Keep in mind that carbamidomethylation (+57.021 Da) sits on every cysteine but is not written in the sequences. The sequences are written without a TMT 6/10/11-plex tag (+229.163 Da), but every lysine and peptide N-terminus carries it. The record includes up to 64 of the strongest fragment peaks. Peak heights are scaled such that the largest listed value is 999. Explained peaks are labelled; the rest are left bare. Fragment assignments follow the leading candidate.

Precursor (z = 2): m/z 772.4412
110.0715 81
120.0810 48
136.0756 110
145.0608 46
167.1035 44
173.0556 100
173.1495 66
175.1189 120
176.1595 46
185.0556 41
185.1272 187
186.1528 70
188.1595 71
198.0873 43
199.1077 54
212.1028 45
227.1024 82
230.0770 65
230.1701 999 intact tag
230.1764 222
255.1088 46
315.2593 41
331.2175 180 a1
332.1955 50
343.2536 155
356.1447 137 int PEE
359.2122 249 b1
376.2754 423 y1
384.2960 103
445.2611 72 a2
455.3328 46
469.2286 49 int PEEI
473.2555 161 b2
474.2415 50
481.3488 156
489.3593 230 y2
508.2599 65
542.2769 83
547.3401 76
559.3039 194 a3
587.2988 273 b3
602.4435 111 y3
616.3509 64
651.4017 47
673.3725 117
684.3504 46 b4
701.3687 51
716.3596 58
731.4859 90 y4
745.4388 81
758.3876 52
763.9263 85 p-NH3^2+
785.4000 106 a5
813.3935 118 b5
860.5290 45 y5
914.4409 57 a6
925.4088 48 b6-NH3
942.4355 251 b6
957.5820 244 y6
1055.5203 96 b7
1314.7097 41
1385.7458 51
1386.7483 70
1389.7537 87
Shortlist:
1. ENNPEEILK (99%)
Modifications: only the fixed ones
Molecular formula: C62[13C]8H116N14[15N]2O22
Calculated monoisotopic mass: 1542.8659 Da
Error: +1.2 ppm
Cleavages seen: 8 of 8
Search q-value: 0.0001
Protein match: Methyltransferase HEMK2 (HEMK2, Q9Y5N5)
Protein positions: 176-184
Observed mass: 1542.868 Da
Order not fixed by the main ion series: none

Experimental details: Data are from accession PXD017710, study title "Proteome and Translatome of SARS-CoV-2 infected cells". Organism(s): Homo sapiens. The sample: run type: fraction series; material: cells; fraction: 1. The peptides result from digestion with trypsin. Instrument: Q Exactive HF, HCD.